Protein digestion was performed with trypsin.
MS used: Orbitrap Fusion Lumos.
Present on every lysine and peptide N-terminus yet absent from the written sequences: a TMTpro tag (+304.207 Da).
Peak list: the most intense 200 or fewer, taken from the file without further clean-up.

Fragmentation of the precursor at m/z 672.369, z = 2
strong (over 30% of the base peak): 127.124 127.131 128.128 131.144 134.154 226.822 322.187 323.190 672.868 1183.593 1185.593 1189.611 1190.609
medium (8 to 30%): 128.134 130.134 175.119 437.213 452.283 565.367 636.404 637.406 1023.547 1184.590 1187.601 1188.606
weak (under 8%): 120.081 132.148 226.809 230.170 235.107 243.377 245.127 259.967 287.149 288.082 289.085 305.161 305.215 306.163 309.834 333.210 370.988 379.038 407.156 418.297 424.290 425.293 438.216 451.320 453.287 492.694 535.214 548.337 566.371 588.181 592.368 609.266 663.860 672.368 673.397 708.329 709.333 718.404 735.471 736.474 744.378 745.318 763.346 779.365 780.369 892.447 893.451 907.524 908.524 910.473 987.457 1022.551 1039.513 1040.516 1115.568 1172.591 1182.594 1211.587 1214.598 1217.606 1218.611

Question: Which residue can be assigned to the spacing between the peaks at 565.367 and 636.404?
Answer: The residue matching the gap of 71.037 is alanine (A), residue mass 71.037.

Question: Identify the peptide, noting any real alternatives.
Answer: FLAVGDDFR, probability 0.99

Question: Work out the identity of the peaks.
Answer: y2 (322.19), reporter (131.14), y2 isotope (323.19), reporter (134.15), reporter (127.13), reporter (128.13), reporter (127.12), reporter (128.13), y3 (437.21), b3 (636.40), b1 (452.28), y1 (175.12), b3 isotope (637.41), reporter (130.13), b2 (565.37), y3 isotope (438.22), b1 isotope (453.29), intact tag (305.22), b7 (1022.55), a1 (424.29), y2-NH3 (305.16), reporter (132.15), b4 (735.47), immonium F (120.08), parent++ (672.37), y7 (779.37), y7 isotope (780.37), y8 (892.45), b6 (907.52), y2-NH3 isotope (306.16), parent-NH3++ (663.86), y5 (609.27), a1 isotope (425.29), y6 (708.33), y4-NH3 (535.21), internal-GDD (288.08)